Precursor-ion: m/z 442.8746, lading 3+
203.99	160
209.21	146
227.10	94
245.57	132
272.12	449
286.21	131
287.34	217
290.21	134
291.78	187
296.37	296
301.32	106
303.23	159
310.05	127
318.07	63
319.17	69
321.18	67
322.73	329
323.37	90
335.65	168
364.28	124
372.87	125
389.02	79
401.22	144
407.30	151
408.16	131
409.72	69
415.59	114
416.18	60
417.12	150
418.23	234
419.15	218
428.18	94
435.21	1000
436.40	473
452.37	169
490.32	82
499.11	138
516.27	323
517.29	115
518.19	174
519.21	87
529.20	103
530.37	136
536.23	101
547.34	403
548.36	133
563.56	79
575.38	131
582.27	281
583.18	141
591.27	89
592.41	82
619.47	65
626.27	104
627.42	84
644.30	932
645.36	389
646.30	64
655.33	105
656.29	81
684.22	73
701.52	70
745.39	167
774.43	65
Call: RDYM[Oxidation]TPEDRK [high]
Modifications: oxidation on M4
Formula: C54H87N17O20S
Calculated monoisotopic mass: 1325.6034 Da
Precursor error: -1.1 ppm
Backbone bonds with an ion: 7 of 9
Neutral mass: 1325.602 Da
Residues the ladder does not order: R1-D2, R9-K10
Peaks accounted for: 272.12 = b2 | 286.21 = y2-NH3 | 291.78 = b4++ | 303.23 = y2 | 322.73 = y5++ | 401.22 = y3-NH3 | 418.23 = y3 | 435.21 = b3 | 547.34 = y4 | 548.36 = y4 isotope | 582.27 = b4 | 583.18 = b4 isotope | 644.30 = y5 | 645.36 = y5 isotope | 745.39 = y6

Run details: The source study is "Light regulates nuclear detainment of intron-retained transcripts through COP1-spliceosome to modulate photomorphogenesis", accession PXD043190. Organism: Arabidopsis thaliana. Experimental condition: genotype: DCS6 overexpression (YFP tag); treatment: immunoprecipitation bait DCS6 (YFP tag). Digest: trypsin. Spectra from Orbitrap Fusion, fragmentation method HCD. Fragment masses are of low resolution, good to about 0.5 m/z.